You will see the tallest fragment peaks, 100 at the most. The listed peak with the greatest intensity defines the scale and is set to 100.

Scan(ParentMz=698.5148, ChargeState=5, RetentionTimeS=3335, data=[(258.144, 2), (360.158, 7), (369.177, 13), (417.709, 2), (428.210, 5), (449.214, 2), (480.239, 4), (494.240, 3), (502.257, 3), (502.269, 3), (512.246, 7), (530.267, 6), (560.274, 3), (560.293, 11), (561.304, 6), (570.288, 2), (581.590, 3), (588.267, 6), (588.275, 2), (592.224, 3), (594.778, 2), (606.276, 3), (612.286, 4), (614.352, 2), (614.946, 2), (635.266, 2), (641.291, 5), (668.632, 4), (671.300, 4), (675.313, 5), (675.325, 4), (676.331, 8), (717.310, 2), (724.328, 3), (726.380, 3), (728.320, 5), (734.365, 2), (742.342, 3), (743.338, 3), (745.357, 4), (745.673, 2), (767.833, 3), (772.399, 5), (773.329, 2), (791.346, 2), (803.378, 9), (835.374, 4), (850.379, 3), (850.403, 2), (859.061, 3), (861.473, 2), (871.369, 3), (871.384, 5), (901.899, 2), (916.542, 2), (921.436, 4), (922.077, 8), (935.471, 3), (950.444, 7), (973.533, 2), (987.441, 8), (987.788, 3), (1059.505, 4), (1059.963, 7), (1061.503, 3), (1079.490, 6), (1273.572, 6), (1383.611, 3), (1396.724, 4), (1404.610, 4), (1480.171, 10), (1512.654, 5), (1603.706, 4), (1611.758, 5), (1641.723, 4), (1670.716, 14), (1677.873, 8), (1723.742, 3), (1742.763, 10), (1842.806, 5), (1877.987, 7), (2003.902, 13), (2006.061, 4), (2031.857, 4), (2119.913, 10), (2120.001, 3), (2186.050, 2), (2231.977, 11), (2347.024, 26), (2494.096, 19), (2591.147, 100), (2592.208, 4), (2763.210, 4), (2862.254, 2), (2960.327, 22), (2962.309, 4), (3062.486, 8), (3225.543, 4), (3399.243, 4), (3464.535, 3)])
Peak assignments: y(4) (560.29), y(5) (675.33), y(7) (803.38), y(8) (950.44), y(9) (1079.49), y(11) (1273.57), y(12) (1404.61), y(14) (1670.72), y(15)^2 (871.38), y(17) (2003.90), y(17)^3 (668.63), y(18)^2 (1059.96), y(19) (2231.98), y(20) (2347.02), y(21) (2494.10), y(22) (2591.15), y(24) (2763.21), y(25) (2862.25), y(26)^2 (1480.17), b(3) (258.14), b(7) (530.27), b(9) (726.38), y(15)-H2O (1723.74), b(7)-H2O (512.25), DPF internal (360.16), PVGD internal (369.18), PFDID internal (588.27)
Match: GVTGSGAPVGDPFDIDYVAHEMGHQ(deam)FGAN(deam)HTFR
Estimated probability: 0.98
Lower-ranked matches: none
PTMs: deamidation on Q25 and deamidation on N29; Matched intensity: 51%; Cleavages seen: 19 of 32; Protein: T9SS C-terminal target domain-containing protein (D1632_16740, A0A3M7L8S5); Protein positions: 317-349; Protein's organism: Chryseobacterium nematophagum; Residues whose order the peaks leave open: G1-T3, G4-A7, G10-D11, Y17-V18, H20-E21, G23-H24, G27-A28, H30-R33

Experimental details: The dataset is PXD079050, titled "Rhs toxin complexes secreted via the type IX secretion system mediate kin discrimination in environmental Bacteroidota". The sample originates from Chryseobacterium nematophagum. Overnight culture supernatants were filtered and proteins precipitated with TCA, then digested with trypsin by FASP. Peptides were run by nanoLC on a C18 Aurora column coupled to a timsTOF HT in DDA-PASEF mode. Sample details: material: culture supernatant (secreted proteins); genotype: wild type; time: overnight culture; extract: TCA precipitation. The peptides result from digestion with trypsin. Spectrometer: timsTOF HT.